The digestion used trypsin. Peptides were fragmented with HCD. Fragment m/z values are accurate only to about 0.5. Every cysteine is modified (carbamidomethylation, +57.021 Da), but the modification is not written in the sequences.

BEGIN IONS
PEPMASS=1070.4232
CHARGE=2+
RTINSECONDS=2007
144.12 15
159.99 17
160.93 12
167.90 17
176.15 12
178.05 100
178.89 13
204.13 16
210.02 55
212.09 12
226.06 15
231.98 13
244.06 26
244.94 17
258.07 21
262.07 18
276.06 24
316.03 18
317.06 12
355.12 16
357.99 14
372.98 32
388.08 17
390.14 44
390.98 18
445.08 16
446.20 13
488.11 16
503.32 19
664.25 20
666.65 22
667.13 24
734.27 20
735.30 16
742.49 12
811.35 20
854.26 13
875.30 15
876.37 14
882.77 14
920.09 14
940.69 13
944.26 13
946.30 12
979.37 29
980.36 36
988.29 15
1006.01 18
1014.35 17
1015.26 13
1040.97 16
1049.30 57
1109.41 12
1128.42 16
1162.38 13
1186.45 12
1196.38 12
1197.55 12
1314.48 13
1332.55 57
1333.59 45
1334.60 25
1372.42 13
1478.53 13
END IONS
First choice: [Carbamyl]-SLDECCHSESSAACLNEK
Reliability: 40%
Also possible: something else (prob. 60%)
Neutral mass: 2138.832 Da
Labelled peaks: 226.06 -> b2-18, 244.06 -> b2, 258.07 -> y2-18, 276.06 -> y2, 390.14 -> y3, 488.11 -> b4, 503.32 -> y4, 666.65 -> y12^2, 734.27 -> y6, 875.30 -> y8-17, 979.37 -> y9, 1014.35 -> b8-18, 1015.26 -> b8-18 M+1, 1314.48 -> y12-18, 1332.55 -> y12, 1333.59 -> y12 M+1